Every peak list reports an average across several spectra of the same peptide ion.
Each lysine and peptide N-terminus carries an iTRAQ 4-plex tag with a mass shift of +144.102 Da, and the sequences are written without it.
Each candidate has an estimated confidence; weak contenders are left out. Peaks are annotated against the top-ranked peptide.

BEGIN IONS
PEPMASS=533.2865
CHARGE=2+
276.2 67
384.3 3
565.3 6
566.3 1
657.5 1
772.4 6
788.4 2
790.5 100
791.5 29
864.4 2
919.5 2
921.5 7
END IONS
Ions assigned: 276.2 -> y2+ +TR, 565.3 -> y5+ +SSD, 864.4 -> y8+ +LSV, 790.5 -> b7+, 384.3 -> b3-H2O+, 657.5 -> b6-H2O+, 772.4 -> b7-H2O+, 566.3 -> y5+ isotope, 791.5 -> b7+ isotope
Rank 1: GLSVSSDTR 90%
Calculated monoisotopic mass: 1064.5584 Da | Backbone bonds with an ion: 3 of 8 | From protein: Probable plastid-lipid-associated protein 1, chloroplastic (PAP1, O81439) | Protein's organism: Arabidopsis thaliana | Order not shown by the fragments: L2-V4, S5-D7, T8-R9

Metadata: organism=Arabidopsis thaliana. The spectra were recorded with CID fragmentation. Fragment masses are of low resolution, good to about 0.5 m/z.